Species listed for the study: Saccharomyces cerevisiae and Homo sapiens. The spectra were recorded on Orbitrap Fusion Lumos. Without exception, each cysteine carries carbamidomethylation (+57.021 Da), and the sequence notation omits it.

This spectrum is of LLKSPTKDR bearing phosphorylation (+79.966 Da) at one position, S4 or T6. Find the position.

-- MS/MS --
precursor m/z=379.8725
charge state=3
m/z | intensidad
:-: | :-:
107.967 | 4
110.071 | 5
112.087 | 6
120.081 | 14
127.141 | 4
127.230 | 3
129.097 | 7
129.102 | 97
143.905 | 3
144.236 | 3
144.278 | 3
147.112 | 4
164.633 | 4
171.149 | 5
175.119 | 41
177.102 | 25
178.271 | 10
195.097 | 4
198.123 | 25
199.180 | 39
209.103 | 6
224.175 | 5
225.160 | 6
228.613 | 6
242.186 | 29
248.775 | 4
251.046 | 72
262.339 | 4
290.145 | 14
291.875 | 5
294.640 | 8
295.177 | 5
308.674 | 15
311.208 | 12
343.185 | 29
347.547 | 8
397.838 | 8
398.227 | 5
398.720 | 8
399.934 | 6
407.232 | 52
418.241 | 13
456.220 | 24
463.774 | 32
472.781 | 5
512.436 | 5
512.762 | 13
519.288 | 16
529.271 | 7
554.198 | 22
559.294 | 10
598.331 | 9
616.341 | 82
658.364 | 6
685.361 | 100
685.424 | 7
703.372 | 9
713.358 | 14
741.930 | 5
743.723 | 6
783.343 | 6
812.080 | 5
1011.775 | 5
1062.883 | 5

For y5(2+) at 308.674, y4 at 519.288 and y5 at 616.341, S4 gives a match and placement on T6 gives none. Site = S4; peptide = LLKS[+79.9663]PTKDR.

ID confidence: near certain
Fragment matches:
- 112.087: immonium R-NH3
- 175.119: y1
- 199.180: a2
- 242.186: int LK
- 290.145: y2
- 308.674: y5(2+)
- 343.185: y6-H3PO4(2+)
- 407.232: y7-H3PO4(2+)
- 418.241: y3
- 456.220: y7(2+)
- 463.774: y8-H3PO4(2+)
- 512.762: y8(2+)
- 519.288: y4
- 598.331: y5-H2O
- 616.341: y5
- 685.361: y6-H3PO4
- 783.343: y6